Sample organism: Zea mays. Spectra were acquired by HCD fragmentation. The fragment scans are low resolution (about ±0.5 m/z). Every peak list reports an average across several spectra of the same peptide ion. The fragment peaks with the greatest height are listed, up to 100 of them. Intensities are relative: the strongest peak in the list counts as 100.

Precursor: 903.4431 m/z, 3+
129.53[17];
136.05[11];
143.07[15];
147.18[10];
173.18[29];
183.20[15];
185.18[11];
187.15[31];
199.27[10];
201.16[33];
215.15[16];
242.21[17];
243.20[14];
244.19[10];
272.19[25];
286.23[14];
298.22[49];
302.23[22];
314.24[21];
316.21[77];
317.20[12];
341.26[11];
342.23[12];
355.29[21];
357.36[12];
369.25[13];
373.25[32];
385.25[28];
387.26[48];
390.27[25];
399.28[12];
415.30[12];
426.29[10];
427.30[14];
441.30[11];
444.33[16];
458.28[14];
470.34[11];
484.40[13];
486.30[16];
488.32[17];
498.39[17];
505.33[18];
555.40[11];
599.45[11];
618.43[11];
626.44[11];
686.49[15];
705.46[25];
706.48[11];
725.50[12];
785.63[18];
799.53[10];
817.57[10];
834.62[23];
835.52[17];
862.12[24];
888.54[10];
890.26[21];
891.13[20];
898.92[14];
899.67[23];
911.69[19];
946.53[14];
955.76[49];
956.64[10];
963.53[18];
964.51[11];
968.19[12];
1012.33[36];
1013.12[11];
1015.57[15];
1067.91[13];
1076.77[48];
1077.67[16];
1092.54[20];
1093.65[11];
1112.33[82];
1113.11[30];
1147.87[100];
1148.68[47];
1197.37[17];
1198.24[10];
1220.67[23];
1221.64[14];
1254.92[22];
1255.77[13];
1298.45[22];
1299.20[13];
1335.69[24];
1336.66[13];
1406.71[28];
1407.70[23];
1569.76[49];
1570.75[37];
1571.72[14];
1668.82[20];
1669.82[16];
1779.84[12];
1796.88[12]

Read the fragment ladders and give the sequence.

The precursor sits at m/z 903.4431 with charge 3+, so the neutral mass is 2707.307 Da.

y ladder (C-terminus first), start = water + proton (19.018):
y1 147.18: +128.16 = K/Q
y3 390.27: +243.09 = a gap that could be D + K/Q, or E + N, or G + W, or R + S
y4 505.33: +115.06 = D
y5 618.43: +113.10 = L/I
y6 705.46: +87.03 = S
y8 963.53: +258.07 = tentatively E + E
y9 1092.54: +129.01 = E
y10 1220.67: +128.13 = K/Q
y11 1335.69: +115.02 = D
y12 1406.71: +71.02 = A
y13 1569.76: +163.05 = Y
y14 1668.82: +99.06 = V
y15 1796.88: +128.06 = K/Q
Remainder from the last y ion to MH+: 911.43 = a gap that this step does not resolve

With a proton (1.007) as the starting point, the b ladder from the N-terminus reads:
b2 201.16: +200.15 = a gap that could be A + E, or C + P, or L/I + S, or T + V
b3 316.21: +115.05 = D
b4 415.30: +99.09 = V
b5 486.30: +71.00 = A
b7 686.49: +200.19 = a gap that could be A + E, or C + P, or L/I + S, or T + V
b8 799.53: +113.04 = L/I

Between the cleavages of b 799.53 and y 1796.88, by the precursor mass: 112.91 = L/I

Result: [200.15]DVA[200.19]LL(K/Q)VYAD(K/Q)E[258.07]SLD[243.09](K/Q), incomplete where a mass is shown. I and L are not distinguished.

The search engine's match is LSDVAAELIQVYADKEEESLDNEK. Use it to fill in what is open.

200.15 Da is LS, whose residues add up to 200.116.
200.19 Da is AE, whose residues add up to 200.080.
258.07 Da is EE, whose residues add up to 258.085.
243.09 Da is NE, whose residues add up to 243.086.
Total: 2707.308 Da calculated, 2707.307 Da from the precursor.

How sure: 0.99
Matched peaks: {"imm(Y)": 136.05, "y1": 147.18, "a2": 173.18, "b2-H2O": 183.20, "b2": 201.16, "b3-H2O": 298.22, "b3": 316.21, "y3-NH3": 373.25, "a4": 387.26, "y3": 390.27, "b4": 415.30, "b5": 486.30, "y4": 505.33, "y5": 618.43, "b7": 686.49, "y6": 705.46, "y6 13C": 706.48, "y13++": 785.63, "b8": 799.53, "y15++": 898.92, "y16-H2O++ or y8-NH3": 946.53, "y16++": 955.76, "y8": 963.53, "y8 13C": 964.51, "y17++": 1012.33, "y18++": 1076.77, "y9": 1092.54, "y9 13C": 1093.65, "y19++": 1112.33, "y20++": 1147.87, "y21++": 1197.37, "y10": 1220.67, "y10 13C": 1221.64, "y22++": 1254.92, "y23++": 1298.45, "y11": 1335.69, "y11 13C": 1336.66, "y12": 1406.71, "y12 13C": 1407.70, "y13": 1569.76, "y13 13C": 1570.75, "y14": 1668.82, "y14 13C": 1669.82, "y15-NH3": 1779.84, "y15": 1796.88}